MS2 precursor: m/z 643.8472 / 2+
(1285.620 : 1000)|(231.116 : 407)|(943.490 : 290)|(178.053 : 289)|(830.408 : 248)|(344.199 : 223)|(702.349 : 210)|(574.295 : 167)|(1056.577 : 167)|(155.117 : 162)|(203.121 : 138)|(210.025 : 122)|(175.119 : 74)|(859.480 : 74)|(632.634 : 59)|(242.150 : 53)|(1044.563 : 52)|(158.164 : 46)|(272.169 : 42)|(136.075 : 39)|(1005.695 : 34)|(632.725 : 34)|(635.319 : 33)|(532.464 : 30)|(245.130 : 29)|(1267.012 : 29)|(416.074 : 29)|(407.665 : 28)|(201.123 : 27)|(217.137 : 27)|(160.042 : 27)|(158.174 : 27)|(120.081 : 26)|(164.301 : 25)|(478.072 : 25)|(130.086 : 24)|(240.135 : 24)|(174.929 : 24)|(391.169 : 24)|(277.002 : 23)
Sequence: VMLLQQGLNDR - 0.99
Molecular formula: C54H95N17O17S
Calculated monoisotopic mass: 1285.6813 Da
Matched intensity: 46%
Cleavages seen: 6 of 10
Organism: Homo sapiens
Observed mass: 1285.680 Da
Order taken from the database: V1-M2, G7-D10
Fragment annotation:
ion	m/z
y1	175.119
y5	574.295
y6	702.349
y7	830.408
y8	943.490
y9	1056.577
b2	231.116
b3	344.199
a2	203.121
ML-CO internal	217.137
LQ internal	242.150
ML internal	245.130

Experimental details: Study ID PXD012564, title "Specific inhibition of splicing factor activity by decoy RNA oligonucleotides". The sample is from Homo sapiens. Recorded for this sample: strain: HEK293; material: nuclear extract; extract: biotinylated RNA oligonucleotide pull-down. The proteins had been digested by trypsin. What were the spectra measured on? Q Exactive. Peaks come from MaxQuant's processed lists, in which most multiply charged fragments are given as 1+.